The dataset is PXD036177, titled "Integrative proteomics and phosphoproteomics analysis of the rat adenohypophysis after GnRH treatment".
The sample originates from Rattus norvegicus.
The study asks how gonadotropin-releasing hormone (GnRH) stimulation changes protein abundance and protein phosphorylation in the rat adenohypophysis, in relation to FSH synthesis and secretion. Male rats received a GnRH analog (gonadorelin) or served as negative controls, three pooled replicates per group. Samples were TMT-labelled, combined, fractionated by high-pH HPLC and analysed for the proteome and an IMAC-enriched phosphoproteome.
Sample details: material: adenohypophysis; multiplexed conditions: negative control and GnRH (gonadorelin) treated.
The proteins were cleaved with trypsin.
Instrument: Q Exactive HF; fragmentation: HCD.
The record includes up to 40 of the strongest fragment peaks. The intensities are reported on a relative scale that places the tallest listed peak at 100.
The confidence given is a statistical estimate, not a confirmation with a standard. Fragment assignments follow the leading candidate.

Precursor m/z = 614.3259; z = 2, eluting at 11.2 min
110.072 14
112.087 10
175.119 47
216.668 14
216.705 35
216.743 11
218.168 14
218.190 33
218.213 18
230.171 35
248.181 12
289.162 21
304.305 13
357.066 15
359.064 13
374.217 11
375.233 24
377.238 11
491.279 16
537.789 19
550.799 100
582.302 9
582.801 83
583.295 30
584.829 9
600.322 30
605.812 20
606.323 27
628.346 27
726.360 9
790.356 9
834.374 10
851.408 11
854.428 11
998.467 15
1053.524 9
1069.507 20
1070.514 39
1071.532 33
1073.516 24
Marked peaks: 175.119 is y1, 374.217 is y3, 851.408 is y7, 377.238 is b1, 491.279 is b2, 628.346 is b3, 854.428 is b5, 1053.524 is b7, 582.302 is y5-H2O, 834.374 is y7-NH3, 605.812 is parent-NH3²⁺, 110.072 is imm(H), 112.087 is imm(R-NH3), 230.171 is tag ion
Interpretation: (+229.16)-FNHPEQAR [0.98]
Modified residues: a TMT 6/10/11-plex tag on the N-terminus
Molecular formula: C51[13C]4H83N16[15N]O15
Monoisotopic mass: 1226.6359 Da
Precursor mass error: +1.1 ppm
Share of listed intensity explained: 27%
Bond coverage: 5 of 7
Order taken from the database: P4-E5, Q6-A7